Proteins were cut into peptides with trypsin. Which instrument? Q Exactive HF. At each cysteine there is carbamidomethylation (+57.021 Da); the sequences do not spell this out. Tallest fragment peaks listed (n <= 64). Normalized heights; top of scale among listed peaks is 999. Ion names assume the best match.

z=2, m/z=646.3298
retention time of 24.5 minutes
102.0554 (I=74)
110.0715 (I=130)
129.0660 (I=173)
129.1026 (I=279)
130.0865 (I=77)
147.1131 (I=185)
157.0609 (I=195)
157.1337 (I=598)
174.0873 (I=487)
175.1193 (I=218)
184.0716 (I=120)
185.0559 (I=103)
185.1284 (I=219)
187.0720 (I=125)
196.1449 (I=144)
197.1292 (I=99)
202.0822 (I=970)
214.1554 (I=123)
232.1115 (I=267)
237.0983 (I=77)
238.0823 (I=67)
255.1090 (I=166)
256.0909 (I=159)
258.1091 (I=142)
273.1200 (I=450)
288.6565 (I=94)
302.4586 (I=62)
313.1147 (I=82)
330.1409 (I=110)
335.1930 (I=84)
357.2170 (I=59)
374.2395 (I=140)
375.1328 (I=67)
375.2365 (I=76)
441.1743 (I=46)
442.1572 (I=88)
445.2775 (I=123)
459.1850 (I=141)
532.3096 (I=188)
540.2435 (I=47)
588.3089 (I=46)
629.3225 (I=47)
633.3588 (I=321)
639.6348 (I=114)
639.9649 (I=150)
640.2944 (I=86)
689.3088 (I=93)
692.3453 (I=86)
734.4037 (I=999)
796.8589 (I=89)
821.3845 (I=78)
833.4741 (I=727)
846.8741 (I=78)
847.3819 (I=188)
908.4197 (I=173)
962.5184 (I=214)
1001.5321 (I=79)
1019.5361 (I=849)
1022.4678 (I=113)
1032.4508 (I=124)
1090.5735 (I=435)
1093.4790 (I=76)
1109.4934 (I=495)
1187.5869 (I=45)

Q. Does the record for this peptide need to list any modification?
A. No, none.

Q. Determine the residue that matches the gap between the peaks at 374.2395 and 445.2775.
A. The distance between the peaks is 71.0380, which fits the residue mass of alanine (A), 71.0371.

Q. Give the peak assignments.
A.
- 102.06: immonium E
- 129.07: internal AG
- 129.10: y1-H2O
- 130.09: y1-NH3
- 147.11: y1
- 174.09: a2
- 184.07: b2-H2O
- 185.06: b2-NH3
- 187.07: internal GE
- 202.08: b2
- 255.11: b3-H2O
- 256.09: b3-NH3
- 258.11: internal AGE
- 273.12: b3
- 313.11: b4-NH3
- 330.14: b4
- 357.22: y3-NH3
- 374.24: y3
- 441.17: b5-H2O
- 442.16: b5-NH3
- 445.28: y4
- 459.19: b5
- 532.31: y5
- 540.24: b6-H2O
- 633.36: y6
- 734.40: y7
- 833.47: y8
- 847.38: b9
- 962.52: y9
- 1001.53: y10-H2O
- 1019.54: y10
- 1032.45: b11
- 1090.57: y11

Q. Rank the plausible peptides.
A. NSAGEVTTSANLK (near certain)
Likely interfering peptide: AISNSEDLESTK (2+, m/z 647.31): b2 185.13, y3 335.19, y6 692.35, y7 821.38, y8 908.42, y9 1022.47, y10 1109.49